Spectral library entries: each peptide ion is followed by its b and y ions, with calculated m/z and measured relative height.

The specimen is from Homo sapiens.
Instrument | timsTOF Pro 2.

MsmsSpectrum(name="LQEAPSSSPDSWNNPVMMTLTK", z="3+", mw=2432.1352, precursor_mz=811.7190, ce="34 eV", productMz=[242.150,371.193,442.230,460.751,517.772,593.333,724.373,800.378,817.389,897.431,920.494,996.464,1012.458,1034.537,1099.490,1148.580], RelativeIntensity=[0.967,0.672,0.729,1.000,0.935,0.951,0.910,0.517,0.631,0.074,0.983,0.910,0.861,0.475,0.664,0.590], label=["b2","b3","b4","y8++","y9++","y5","y6","b8","y14++","b9","y8","y18++","b10","y9","b11","y10"])

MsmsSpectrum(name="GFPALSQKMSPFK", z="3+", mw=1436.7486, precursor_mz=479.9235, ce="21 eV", productMz=[239.637,294.181,305.157,415.232,478.266,480.752,609.307,617.337,829.457,865.460,960.497,1144.582], RelativeIntensity=[0.633,0.409,0.580,0.508,1.000,0.803,0.655,0.273,0.557,0.326,0.390,0.481], label=["y4++","y2","y5++","b8++","y4","b9++","y5","y11++","b8","y7","b9","b11"])

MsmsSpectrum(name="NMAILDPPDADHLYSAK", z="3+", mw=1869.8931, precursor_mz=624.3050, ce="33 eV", productMz=[246.091,317.128,417.211,468.245,558.770,607.296,664.810,718.388,721.352,777.894,833.415,904.452,1019.479,1116.532,1213.585,1328.612], RelativeIntensity=[0.589,0.358,0.280,0.287,0.547,1.000,0.287,0.420,0.466,0.453,0.329,0.309,0.228,0.195,0.264,0.208], label=["b2","b3","y7++","y4","y10++","y11++","y12++","y6","y13++","y14++","y7","y8","y9","y10","y11","y12"])

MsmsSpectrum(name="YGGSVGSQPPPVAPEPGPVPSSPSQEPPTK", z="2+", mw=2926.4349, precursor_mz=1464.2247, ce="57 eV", productMz=[736.326,833.379,1126.553,1154.569,1504.764], RelativeIntensity=[0.729,1.000,0.857,0.900,0.286], label=["b8","b9","b12","y11","y15"])

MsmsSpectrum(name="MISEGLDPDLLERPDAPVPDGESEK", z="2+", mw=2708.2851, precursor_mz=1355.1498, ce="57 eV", productMz=[363.187,518.228,746.339,761.331,958.419,1028.490,1184.587,1240.569], RelativeIntensity=[1.000,0.209,0.681,0.923,0.879,0.417,0.890,0.561], label=["y3","b5","b7","y7","b9","y10","b11","y12"])

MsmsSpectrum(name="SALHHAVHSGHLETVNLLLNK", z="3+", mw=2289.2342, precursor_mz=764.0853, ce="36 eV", productMz=[261.156,374.240,409.219,487.324,546.278,567.781,600.408,617.315,624.323,647.380,716.384,739.368,837.470,845.924,853.443,902.466,941.518,959.008,1015.550,1043.609], RelativeIntensity=[0.662,0.478,0.458,0.483,0.234,0.383,0.716,0.323,0.682,0.473,0.363,1.000,0.672,0.532,0.507,0.293,0.458,0.045,0.602,0.313], label=["y2","y3","b4","y4","b5","b11++","y5","b6","b12++","y11++","b7","b14++","y15++","b16++","b8","b17++","y17++","b18++","b19++","y9"])

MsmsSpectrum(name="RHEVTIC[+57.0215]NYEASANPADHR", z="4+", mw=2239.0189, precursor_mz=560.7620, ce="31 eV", productMz=[294.167,312.167,312.178,423.210,427.205,498.242,505.745,522.278,587.277,595.295,623.326,651.798,687.317,709.338,730.833,736.410,780.375,867.407,896.441,907.418,938.444,1010.484,1067.486], RelativeIntensity=[0.724,0.508,0.276,0.454,0.308,0.697,0.584,0.822,0.951,1.000,0.729,0.892,0.449,0.724,0.470,0.357,0.470,0.400,0.286,0.346,0.476,0.643,0.427], label=["b2","b5++","y2","b3","y3","y4","b8++","b4","b9++","y5","b5","b10++","b11++","y6","b12++","b6","y7","y8","b7","b16++","y9","b8","y10"])

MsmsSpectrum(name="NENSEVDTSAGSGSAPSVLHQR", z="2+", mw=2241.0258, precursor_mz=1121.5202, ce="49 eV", productMz=[440.236,553.320,574.210,652.389,739.421,788.306,836.474,907.511,994.543,1104.444,1195.618,1335.530,1569.762], RelativeIntensity=[0.556,0.324,0.338,0.620,0.359,0.387,0.380,0.634,1.000,0.451,0.444,0.394,0.317], label=["y3","y4","b5","y5","y6","b7","y7","y8","y9","b11","y12","b14","y16"])

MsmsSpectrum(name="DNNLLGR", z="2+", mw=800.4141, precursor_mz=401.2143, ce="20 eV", productMz=[230.077,232.140,344.120,345.224,457.204,458.309,570.288,572.352,627.310,686.394], RelativeIntensity=[0.210,0.544,0.440,0.790,0.493,0.376,0.079,1.000,0.101,0.215], label=["b2","y2","b3","y3","b4","y4","b5","y5","b6","y6"])

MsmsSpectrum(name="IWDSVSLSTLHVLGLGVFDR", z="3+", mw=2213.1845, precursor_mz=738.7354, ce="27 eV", productMz=[300.171,415.198,556.814,593.304,688.330,707.396,763.410,763.938,801.414,807.454,811.451,839.962,856.988,876.494,888.446,889.496,900.504,958.018,1051.057], RelativeIntensity=[0.898,0.898,0.325,0.732,0.739,0.866,0.809,0.981,0.478,1.000,0.904,0.994,0.573,0.382,0.726,0.783,0.707,0.866,0.771], label=["b2","b3","y10++","y5","b6","y13++","y7","y14++","b7","y15++","b15++","b16++","y16++","y8","b8","b17++","y17++","y18++","y19++"])

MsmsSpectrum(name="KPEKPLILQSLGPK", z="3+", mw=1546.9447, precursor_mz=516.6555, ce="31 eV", productMz=[242.150,355.198,414.271,483.293,501.303,580.345,629.362,693.429,710.432,742.446,806.513,855.530,919.598,1065.667], RelativeIntensity=[0.584,0.519,1.000,0.284,0.738,0.459,0.803,0.628,0.831,0.519,0.394,0.142,0.519,0.443], label=["b4++","b3","y4","b4","y5","b5","y6","b6","y13++","y7","b7","y8","b8","y10"])